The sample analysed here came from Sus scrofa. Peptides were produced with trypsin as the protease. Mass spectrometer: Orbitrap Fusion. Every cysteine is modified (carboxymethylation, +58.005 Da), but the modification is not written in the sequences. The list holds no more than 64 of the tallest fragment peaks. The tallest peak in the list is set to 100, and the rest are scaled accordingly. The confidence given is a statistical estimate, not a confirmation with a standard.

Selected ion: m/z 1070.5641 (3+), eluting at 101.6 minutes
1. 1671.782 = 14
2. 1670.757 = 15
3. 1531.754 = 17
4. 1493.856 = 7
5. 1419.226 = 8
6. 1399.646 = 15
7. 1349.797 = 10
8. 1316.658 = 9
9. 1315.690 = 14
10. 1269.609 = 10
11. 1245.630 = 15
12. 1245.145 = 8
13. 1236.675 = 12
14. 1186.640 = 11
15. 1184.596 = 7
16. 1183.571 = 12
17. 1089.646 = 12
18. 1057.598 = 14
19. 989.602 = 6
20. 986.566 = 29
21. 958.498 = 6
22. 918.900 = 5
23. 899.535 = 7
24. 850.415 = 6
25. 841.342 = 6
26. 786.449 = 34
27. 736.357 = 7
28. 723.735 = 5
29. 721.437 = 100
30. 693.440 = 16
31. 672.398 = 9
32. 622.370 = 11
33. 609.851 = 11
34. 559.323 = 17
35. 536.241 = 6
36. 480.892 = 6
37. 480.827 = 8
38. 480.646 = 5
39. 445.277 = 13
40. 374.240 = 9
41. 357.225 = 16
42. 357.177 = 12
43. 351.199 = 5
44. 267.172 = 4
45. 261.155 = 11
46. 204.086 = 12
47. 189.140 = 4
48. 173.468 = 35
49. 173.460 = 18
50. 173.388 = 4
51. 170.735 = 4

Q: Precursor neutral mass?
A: In daltons, 3208.670, from (m/z − 1.00728) × 3.

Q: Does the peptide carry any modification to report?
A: None.

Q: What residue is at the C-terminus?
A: Lysine, symbol K.

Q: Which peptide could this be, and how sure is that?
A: RTVPPAVPGITFLSGGQSEEEASINLNAINK
Confidence in the match: 99%
Not ruled out: nothing close

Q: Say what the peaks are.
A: 721.437 (b_7), 786.449 (y_7), 986.566 (y_9), 1531.754 (y_14), 559.323 (y_5), 357.225 (b_3), 693.440 (a_7), 1057.598 (y_10), 1315.690 (y_12), 445.277 (y_4), 1089.646 (b_11), 261.155 (y_2), 609.851 (b_12-H2O++), 1186.640 (y_11), 622.370 (b_6), 1349.797 (b_13), 374.240 (y_3), 672.398 (y_6), 1245.145 (y_24++), 1493.856 (b_15), 899.535 (y_8), 850.415 (y_16-NH3++)